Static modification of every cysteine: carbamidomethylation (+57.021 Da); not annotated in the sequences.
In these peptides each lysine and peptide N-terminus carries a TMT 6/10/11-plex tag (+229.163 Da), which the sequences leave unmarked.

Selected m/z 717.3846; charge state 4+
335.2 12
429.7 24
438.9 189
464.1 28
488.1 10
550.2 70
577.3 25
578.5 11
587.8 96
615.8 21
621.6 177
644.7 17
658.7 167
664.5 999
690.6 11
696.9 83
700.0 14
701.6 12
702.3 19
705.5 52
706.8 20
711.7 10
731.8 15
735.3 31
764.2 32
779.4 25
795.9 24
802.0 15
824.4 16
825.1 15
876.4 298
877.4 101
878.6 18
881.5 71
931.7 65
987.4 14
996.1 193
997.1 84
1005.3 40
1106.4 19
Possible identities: {"FRKPEGVFLDITEPDSIECR": 0.99}
Mods: only the fixed ones
Monoisotopic mass: 2865.5101 Da
Precursor error: -0.3 ppm
Explained intensity: 76%
Bond coverage: 7 of 19
Taxon: Saccharomyces cerevisiae
Residues the ladder does not order: F1-I11, E18-R20
Peak identities: 438.9 -> y(7) 2+ | 464.1 -> y(3) | 577.3 -> y(4) | 587.8 -> b(11) 3+ or b(6) 2+ | 621.6 -> b(12) 3+ | 664.5 -> y(5) or b(13) 3+ | 696.9 -> b(14) 3+ | 735.3 -> b(15) 3+ | 764.2 -> b(16) 3+ | 779.4 -> y(6) | 876.4 -> y(7) | 877.4 -> y(7) isotope | 881.5 -> b(11) 2+ | 996.1 -> b(13) 2+ | 1005.3 -> y(8)

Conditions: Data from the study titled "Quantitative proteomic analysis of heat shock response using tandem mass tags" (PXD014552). The sample analysed here came from Saccharomyces cerevisiae. Reduction (TCEP), alkylation (iodoacetamide), chloroform-methanol cleanup, trypsin digestion, Sep-Pak desalting, TMT 2-plex labelling, basic-pH C18 fractionation into super-fractions, nano-LC C18 on Orbitrap Fusion/Lumos with CID MS2 ion trap and SPS-HCD MS3 (multinotch). The sample: run type: fraction series; method: TMT 2-plex, multinotch SPS-MS3, Orbitrap Fusion; fraction: super-fraction 10. Fragment tolerance: 0.5 m/z.